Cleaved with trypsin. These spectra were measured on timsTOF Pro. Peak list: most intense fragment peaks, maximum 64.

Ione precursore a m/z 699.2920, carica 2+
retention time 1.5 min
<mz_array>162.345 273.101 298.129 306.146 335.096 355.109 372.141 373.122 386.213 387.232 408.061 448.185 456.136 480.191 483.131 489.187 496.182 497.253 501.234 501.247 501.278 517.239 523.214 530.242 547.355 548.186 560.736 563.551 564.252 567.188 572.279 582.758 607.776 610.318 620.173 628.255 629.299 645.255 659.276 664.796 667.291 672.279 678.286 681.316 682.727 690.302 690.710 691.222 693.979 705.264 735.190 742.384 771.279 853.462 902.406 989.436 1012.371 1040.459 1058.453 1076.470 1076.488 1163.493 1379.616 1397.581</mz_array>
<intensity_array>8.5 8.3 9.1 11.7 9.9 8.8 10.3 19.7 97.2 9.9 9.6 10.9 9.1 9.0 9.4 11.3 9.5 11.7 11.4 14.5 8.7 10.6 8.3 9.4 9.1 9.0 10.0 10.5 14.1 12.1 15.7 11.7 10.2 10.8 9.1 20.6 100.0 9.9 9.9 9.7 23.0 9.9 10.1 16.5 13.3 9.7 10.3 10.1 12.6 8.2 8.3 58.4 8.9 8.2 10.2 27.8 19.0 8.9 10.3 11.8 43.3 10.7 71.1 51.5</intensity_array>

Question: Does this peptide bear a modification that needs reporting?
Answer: Yes. On the peptide: oxidation on M1 and carbamidomethylation on C6.

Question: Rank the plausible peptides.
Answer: M[Oxidation]SSSSC[Carbamidomethyl]IGADPNR
Match confidence: 99%

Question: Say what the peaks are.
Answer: 306.15 (y6-H2O++); 386.21 (y3); 448.19 (int. SSC[Carbamidomethyl]I); 501.25 (y4); 572.28 (y5); 629.30 (y6); 667.29 (precursor-CH4SO++); 742.38 (y7); 902.41 (y8); 989.44 (y9); 1012.37 (b10); 1058.45 (y10-H2O); 1076.49 (y10); 1163.49 (y11); 1397.58 (precursor)